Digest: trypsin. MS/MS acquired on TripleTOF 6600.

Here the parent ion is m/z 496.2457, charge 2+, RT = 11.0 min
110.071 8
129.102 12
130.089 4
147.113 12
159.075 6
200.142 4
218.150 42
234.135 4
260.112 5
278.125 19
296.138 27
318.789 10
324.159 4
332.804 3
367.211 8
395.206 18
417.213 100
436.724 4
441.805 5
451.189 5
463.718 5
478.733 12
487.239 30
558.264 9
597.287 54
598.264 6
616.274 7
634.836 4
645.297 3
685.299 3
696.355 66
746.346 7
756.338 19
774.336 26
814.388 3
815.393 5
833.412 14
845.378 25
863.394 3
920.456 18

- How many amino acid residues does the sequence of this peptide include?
  The peptide is 9 residues long.

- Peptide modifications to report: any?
  Nope.

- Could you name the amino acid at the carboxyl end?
  K, that is, lysine.

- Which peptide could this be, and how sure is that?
  ASHVYSEAK 99%

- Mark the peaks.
  110.071 -> immonium H | 129.102 -> y1-18 | 130.089 -> y1-17 | 147.113 -> y1 | 159.075 -> b2 | 218.150 -> y2 | 278.125 -> b3-18 | 296.138 -> b3 | 367.211 -> a4 | 395.206 -> b4 | 417.213 -> y7^2 | 487.239 -> precursor-18^2 | 558.264 -> b5 | 597.287 -> y5 | 645.297 -> b6 | 696.355 -> y6 | 746.346 -> a7 | 756.338 -> b7-18 | 774.336 -> b7 | 815.393 -> y7-18 | 833.412 -> y7 | 845.378 -> b8 | 920.456 -> y8